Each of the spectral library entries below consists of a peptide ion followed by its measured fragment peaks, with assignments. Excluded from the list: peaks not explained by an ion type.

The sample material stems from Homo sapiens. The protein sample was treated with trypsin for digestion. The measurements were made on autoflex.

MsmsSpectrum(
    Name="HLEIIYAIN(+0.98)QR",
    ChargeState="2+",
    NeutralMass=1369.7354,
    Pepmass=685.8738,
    data=[
    (251.150, 39, "b2"),
    (303.176, 97, "y2"),
    (380.191, 43, "b3"),
    (493.276, 73, "b4"),
    (606.357, 64, "b5"),
    (676.870, 28, "parent-H2O(2+)"),
    (765.390, 69, "y6"),
    (878.471, 100, "y7"),
    (1068.568, 52, "b9"),
    (1120.599, 88, "y9"),
    (1233.680, 33, "y10")
]
)
Confidence: 0.99

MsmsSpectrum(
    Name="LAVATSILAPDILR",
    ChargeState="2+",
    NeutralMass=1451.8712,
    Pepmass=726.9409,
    data=[
    (284.196, 8, "b3"),
    (355.232, 10, "b4"),
    (401.282, 9, "y3"),
    (438.268, 9, "b5-H2O"),
    (490.297, 5, "y9-H2O(2+)"),
    (525.301, 12, "b6-H2O"),
    (613.367, 65, "y5"),
    (638.388, 10, "b7-H2O"),
    (656.391, 7, "b7"),
    (684.401, 99, "y6"),
    (717.941, 5, "parent-H2O(2+)"),
    (769.481, 6, "b8"),
    (797.487, 100, "y7"),
    (910.566, 40, "y8"),
    (997.600, 53, "y9"),
    (1098.651, 24, "y10"),
    (1169.688, 18, "y11"),
    (1170.691, 23, "y11 13C")
]
)
Confidence: 0.99

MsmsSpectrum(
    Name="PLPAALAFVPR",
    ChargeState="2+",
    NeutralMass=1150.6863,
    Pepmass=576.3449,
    data=[
    (371.239, 6, "y3"),
    (424.256, 12, "int(PAALA)"),
    (432.266, 10, "b5-H2O"),
    (518.303, 10, "y4"),
    (589.341, 34, "y5"),
    (702.427, 32, "y6"),
    (773.462, 43, "y7"),
    (781.456, 5, "b8"),
    (844.502, 29, "y8"),
    (924.527, 5, "y9-NH3"),
    (941.555, 100, "y9")
]
)
Confidence: 0.99